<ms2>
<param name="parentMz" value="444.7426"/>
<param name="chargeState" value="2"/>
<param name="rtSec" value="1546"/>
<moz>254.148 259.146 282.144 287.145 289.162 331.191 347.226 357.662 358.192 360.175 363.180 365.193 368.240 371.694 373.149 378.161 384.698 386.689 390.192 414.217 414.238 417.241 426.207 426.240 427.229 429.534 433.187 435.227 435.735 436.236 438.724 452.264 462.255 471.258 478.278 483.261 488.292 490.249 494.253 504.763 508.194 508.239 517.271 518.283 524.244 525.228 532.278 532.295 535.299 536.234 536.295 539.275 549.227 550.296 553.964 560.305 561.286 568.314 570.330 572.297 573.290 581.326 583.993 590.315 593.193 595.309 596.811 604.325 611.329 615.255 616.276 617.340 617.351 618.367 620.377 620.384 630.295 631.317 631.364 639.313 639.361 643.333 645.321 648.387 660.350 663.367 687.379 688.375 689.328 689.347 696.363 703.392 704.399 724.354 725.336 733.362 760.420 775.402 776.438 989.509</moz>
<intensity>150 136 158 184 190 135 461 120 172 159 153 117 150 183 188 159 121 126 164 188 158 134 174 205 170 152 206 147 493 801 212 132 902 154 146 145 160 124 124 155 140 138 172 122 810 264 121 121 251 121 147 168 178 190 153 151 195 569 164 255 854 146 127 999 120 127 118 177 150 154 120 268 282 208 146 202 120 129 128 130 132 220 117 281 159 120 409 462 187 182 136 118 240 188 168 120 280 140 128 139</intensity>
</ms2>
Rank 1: QGIQDLSK (prob. 99%)
Calculated mass: 887.4712 Da
Share of listed intensity explained: 29%
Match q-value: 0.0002
Observed mass: 887.471 Da
Stretches of unproven order: L6-K8
Peak identities: 347.226 is y3 +LSK | 462.255 is y4 +D | 590.315 is y5 +Q | 703.392 is y6 +I | 760.420 is y7 +G | 427.229 is b4 | 572.297 is y5-H2O | 573.290 is y5-NH3 | 287.145 is y5-NH3(2+) | 282.144 is b3-NH3 | 524.244 is b5-H2O | 525.228 is b5-NH3 | 724.354 is b7-H2O | 725.336 is b7-NH3 | 435.735 is p-H2O(2+)

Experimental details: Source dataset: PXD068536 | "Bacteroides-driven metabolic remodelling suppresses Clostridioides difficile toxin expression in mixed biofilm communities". Organism: Phocaeicola dorei CL02T00C15. The study asks how Bacteroides species change Clostridioides difficile toxin expression in mixed biofilms. Proteomics compares Phocaeicola (Bacteroides) dorei biofilms grown alone with biofilms co-cultured with C. difficile, three biological replicates each. Recorded for this sample: strain: CL02T00C15; medium: SAB+ broth. Protein digestion was performed with trypsin. Acquisition instrument: timsTOF Pro.